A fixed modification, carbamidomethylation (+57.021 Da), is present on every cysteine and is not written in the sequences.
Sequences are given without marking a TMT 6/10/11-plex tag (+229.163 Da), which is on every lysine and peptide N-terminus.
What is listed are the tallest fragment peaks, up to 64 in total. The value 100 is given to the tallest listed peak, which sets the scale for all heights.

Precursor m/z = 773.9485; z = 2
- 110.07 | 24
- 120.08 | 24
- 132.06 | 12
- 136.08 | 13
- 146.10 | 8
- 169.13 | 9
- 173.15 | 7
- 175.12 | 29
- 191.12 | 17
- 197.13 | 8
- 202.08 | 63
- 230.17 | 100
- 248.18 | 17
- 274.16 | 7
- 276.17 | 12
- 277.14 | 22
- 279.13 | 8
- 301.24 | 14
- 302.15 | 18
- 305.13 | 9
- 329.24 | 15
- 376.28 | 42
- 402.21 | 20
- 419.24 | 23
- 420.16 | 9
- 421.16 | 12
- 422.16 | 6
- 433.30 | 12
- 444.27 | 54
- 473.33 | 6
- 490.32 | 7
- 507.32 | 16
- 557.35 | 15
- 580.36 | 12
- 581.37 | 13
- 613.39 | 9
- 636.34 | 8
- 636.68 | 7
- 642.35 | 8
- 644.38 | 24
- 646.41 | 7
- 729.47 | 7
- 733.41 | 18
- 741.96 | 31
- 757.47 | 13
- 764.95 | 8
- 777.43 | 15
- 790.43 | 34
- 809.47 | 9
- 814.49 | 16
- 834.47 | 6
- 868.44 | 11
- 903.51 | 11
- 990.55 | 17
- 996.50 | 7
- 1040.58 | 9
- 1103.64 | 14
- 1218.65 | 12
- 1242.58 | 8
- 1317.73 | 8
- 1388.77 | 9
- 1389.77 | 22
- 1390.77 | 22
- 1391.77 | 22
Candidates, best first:
  VDISLGPEMK (0.99)
Modified residues: only the fixed ones; Elemental formula: C63[13C]8H121N13[15N]2O20S; Calculated monoisotopic mass: 1545.8842 Da; Bonds covered: 8 of 9
Annotated peaks:
- 110.07 | 24 = unknown
- 120.08 | 24 = unknown
- 132.06 | 12 = unknown
- 136.08 | 13 = unknown
- 146.10 | 8 = unknown
- 169.13 | 9 = unknown
- 173.15 | 7 = unknown
- 175.12 | 29 = unknown
- 191.12 | 17 = unknown
- 197.13 | 8 = unknown
- 202.08 | 63 = unknown
- 230.17 | 100 = whole tag
- 248.18 | 17 = unknown
- 274.16 | 7 = unknown
- 276.17 | 12 = unknown
- 277.14 | 22 = unknown
- 279.13 | 8 = unknown
- 301.24 | 14 = a1
- 302.15 | 18 = unknown
- 305.13 | 9 = unknown
- 329.24 | 15 = b1
- 376.28 | 42 = y1
- 402.21 | 20 = unknown
- 419.24 | 23 = unknown
- 420.16 | 9 = unknown
- 421.16 | 12 = unknown
- 422.16 | 6 = unknown
- 433.30 | 12 = unknown
- 444.27 | 54 = b2
- 473.33 | 6 = unknown
- 490.32 | 7 = unknown
- 507.32 | 16 = y2
- 557.35 | 15 = b3
- 580.36 | 12 = unknown
- 581.37 | 13 = unknown
- 613.39 | 9 = unknown
- 636.34 | 8 = unknown
- 636.68 | 7 = unknown
- 642.35 | 8 = unknown
- 644.38 | 24 = b4
- 646.41 | 7 = unknown
- 729.47 | 7 = a5
- 733.41 | 18 = y4
- 741.96 | 31 = unknown
- 757.47 | 13 = b5
- 764.95 | 8 = precursor-H2O^2+
- 777.43 | 15 = unknown
- 790.43 | 34 = y5
- 809.47 | 9 = unknown
- 814.49 | 16 = b6
- 834.47 | 6 = unknown
- 868.44 | 11 = unknown
- 903.51 | 11 = y6
- 990.55 | 17 = y7
- 996.50 | 7 = unknown
- 1040.58 | 9 = b8
- 1103.64 | 14 = y8
- 1218.65 | 12 = y9
- 1242.58 | 8 = unknown
- 1317.73 | 8 = unknown
- 1388.77 | 9 = unknown
- 1389.77 | 22 = unknown
- 1390.77 | 22 = unknown
- 1391.77 | 22 = unknown

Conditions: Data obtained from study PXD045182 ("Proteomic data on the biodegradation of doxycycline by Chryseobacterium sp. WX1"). Sample organism: Chryseobacterium sp. P567. Experimental condition: strain: WX1; material: cells; time: 24 h; medium: doxycycline degradation medium. Peptides were generated by digestion with trypsin. MS/MS on Orbitrap Exploris 480, fragmentation by HCD.